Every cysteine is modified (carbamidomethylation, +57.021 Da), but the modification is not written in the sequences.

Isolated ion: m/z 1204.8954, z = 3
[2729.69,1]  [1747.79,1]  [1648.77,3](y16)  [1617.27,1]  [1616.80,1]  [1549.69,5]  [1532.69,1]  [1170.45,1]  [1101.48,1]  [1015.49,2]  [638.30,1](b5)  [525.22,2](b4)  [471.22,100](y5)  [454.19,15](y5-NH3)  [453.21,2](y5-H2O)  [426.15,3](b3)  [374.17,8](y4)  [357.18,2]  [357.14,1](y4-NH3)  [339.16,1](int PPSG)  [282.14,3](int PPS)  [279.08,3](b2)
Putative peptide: MM[+15.9949]FVLQDCQP[+15.9949]LVVGGQEYKEDLGTNSGLPPSGN
Probability correct: 0.25
Lower-ranked matches: M[+15.9949]MFVLQDCQP[+15.9949]LVVGGQEYKEDLGTNSGLPPSGN (0.20); M[+15.9949]M[+15.9949]FVLQDCQPLVVGGQEYKEDLGTNSGLPPSGN (0.10); something else (0.45)
Same sequence; the site is what is uncertain.
Observed mass: 3611.664 Da

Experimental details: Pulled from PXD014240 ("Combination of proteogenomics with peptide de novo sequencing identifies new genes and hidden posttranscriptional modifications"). organism=Sordaria macrospora. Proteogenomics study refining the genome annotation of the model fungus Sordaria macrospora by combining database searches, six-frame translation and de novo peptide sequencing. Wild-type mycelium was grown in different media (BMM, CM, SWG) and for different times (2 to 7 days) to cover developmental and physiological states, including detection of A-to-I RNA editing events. Sample details: strain: R19027 (wild type); genotype: wild type; genome: PRJNA391581; material: mycelium; time: 7 days; medium: BMM liquid medium; method: trypsin digestion, pH 8. The peptides come from proteins digested with trypsin.